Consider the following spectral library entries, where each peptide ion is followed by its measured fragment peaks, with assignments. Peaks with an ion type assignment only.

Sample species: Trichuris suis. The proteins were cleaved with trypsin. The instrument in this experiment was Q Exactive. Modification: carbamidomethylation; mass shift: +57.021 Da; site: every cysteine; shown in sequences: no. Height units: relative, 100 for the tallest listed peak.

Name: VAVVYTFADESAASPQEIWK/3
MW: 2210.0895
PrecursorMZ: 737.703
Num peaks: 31
159.077 10 int(SA)
159.092 15 imm. W
171.113 75 b2
171.149 15 int(VV-CO)
199.145 11 int(VV)
221.128 14 int(TF-CO)
226.119 24 int(PQ)
245.077 16 int(DE)
249.124 9 int(TF)
265.118 9 int(YT)
270.181 69 b3
333.192 33 y2
334.139 11 int(FAD)
341.255 12 a4
355.161 49 int(PQE)
369.250 16 b4
400.719 29 y6(2+)
433.246 14 int(AVVY)
442.193 23 int(SPQE)
446.278 17 y3
468.246 29 int(PQEI)
575.322 16 y4
615.350 11 b6-H2O
654.328 9 int(PQEIW)
703.377 10 y5
762.421 8 b7-H2O
800.431 100 y6
887.463 61 y7
958.500 54 y8
1029.534 21 y9
1116.570 19 y10
Est. probability: 99%